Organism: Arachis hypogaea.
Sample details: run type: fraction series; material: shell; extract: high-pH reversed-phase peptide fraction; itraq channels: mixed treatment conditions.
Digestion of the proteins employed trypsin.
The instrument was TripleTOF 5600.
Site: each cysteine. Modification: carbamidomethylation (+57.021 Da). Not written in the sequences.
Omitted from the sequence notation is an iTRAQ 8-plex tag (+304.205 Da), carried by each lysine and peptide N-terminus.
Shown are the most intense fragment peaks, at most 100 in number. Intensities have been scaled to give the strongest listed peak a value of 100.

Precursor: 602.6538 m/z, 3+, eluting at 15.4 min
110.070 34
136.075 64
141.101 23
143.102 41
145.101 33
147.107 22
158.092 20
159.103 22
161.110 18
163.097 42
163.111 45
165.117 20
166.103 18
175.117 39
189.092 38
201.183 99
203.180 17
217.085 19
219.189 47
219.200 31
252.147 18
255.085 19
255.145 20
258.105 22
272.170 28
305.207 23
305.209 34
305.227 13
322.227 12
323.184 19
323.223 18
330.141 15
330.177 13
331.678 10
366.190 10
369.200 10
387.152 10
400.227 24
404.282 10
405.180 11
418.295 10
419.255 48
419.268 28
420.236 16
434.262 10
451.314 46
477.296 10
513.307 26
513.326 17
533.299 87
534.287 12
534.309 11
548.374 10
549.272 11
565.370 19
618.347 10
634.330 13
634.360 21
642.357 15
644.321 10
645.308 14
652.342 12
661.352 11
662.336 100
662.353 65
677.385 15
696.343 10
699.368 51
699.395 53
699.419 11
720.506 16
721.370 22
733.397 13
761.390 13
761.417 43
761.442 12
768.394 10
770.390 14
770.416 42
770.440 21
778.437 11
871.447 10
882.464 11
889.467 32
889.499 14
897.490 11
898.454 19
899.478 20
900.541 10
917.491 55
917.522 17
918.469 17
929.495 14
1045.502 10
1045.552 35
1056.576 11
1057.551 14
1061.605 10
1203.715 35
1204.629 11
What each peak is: y1+ at 175.117, y2+ at 272.170, y3+ at 400.227, y4+ at 513.307, y5+ at 642.357, y6+ at 699.368, y7+ at 770.416, y8+ at 917.491, y9+ at 1045.552, b1+ at 419.255, b2+ at 533.299, b3+ at 662.336, b4+ at 761.417, b5+ at 889.467, y1-NH3+ at 158.092, y2-NH3+ at 255.145, y8-H2O+ at 899.478, b3-H2O+ at 644.321, b3-NH3+ at 645.308, b5-H2O+ at 871.447, int FAGE at 405.180
Candidate: NNEVQFAGEIQPR, probability 99%
Mods: only the fixed ones; Precursor mass error: +1.2 ppm; Cleavages seen: 12 of 12; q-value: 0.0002; Taxon: Arachis hypogaea; Precursor neutral mass: 1804.940 Da